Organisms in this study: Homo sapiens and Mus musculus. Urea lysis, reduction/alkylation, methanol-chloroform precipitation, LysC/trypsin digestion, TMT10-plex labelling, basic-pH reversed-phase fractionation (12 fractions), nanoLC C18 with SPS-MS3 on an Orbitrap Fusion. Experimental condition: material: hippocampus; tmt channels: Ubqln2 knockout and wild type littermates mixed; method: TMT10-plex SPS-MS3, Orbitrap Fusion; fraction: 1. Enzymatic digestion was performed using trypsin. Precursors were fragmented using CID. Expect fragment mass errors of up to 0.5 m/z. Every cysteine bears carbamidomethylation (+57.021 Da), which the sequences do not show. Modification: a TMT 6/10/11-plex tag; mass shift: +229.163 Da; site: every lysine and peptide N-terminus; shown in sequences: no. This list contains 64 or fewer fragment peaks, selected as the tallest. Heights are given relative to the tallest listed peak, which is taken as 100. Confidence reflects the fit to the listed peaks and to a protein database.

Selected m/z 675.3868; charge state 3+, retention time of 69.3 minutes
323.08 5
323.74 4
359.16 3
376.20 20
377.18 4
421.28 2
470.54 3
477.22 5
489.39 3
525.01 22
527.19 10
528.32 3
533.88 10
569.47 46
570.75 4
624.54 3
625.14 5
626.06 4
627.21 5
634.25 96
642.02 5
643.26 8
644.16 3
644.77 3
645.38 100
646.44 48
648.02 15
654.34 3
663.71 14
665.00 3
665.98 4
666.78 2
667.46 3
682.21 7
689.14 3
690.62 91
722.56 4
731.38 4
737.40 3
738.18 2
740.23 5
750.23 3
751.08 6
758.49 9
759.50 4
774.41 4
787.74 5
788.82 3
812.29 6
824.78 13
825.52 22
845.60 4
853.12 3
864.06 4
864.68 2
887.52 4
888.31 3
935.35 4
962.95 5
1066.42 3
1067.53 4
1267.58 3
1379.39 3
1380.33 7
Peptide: EPAPLNGSAAELPATK 0.99
Modifications: only the fixed ones; Molecular formula: C84[13C]8H152N20[15N]2O28; Cleavages seen: 8 of 15; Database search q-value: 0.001; Species: Mus musculus; Neutral mass: 2023.139 Da; Order not shown by the fragments: E1-A3, P4-L5, N6-A9, P13-A14
Matched peaks: 645.38 -> y_4 | 634.25 -> b_11^2 | 690.62 -> b_12^2 | 646.44 -> y_4 13C | 569.47 -> b_10^2 | 525.01 -> b_9-H2O^2 | 376.20 -> y_1 | 824.78 -> b_15^2 or y_15-H2O^2 | 533.88 -> b_9^2 | 527.19 -> b_3 | 758.49 -> y_5 | 477.22 -> y_2 | 887.52 -> y_6 | 377.18 -> y_1 13C | 759.50 -> y_5 13C | 774.41 -> b_14^2 | 528.32 -> b_3 13C | 1066.42 -> b_9 | 737.40 -> b_5